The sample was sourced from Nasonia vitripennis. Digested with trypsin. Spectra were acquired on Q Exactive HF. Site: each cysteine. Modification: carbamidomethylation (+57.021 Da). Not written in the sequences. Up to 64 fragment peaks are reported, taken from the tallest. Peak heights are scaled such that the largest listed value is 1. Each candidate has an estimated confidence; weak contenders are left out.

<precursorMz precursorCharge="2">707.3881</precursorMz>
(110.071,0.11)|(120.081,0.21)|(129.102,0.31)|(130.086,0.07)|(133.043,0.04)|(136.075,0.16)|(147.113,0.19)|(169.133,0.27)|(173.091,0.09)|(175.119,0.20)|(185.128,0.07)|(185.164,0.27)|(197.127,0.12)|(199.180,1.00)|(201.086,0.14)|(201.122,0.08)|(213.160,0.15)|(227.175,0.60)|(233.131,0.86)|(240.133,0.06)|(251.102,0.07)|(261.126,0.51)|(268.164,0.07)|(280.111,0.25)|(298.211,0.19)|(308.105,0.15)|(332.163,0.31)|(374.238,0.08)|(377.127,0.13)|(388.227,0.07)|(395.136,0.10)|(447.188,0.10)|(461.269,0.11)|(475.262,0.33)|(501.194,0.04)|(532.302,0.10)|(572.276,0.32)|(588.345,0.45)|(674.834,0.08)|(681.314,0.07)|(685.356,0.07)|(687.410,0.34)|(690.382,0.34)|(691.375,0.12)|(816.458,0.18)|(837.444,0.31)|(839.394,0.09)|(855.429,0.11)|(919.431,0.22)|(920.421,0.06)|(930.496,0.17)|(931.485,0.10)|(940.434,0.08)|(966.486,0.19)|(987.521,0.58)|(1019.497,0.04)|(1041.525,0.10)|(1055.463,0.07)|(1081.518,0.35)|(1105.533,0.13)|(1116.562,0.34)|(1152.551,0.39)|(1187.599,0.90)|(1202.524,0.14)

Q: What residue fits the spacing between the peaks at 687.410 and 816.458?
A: Here the gap is 129.048, a match for glutamate (E) with its residue mass of 129.043.

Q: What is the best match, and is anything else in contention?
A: LIAEGNEVISNVR
Posterior probability: 99%
Also possible: none close

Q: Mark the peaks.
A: 175.119 -> y1; 388.227 -> y3; 475.262 -> y4; 588.345 -> y5; 687.410 -> y6; 816.458 -> y7; 930.496 -> y8; 987.521 -> y9; 1116.562 -> y10; 1187.599 -> y11; 227.175 -> b2; 298.211 -> b3; 199.180 -> a2
Probable second peptide in the scan: IVFDTSAADGQYK/2 at m/z 707.84, with 147.113 -> y1; 213.160 -> b2; 681.314 -> y6; 940.434 -> y9; 1055.463 -> y10; 1202.524 -> y11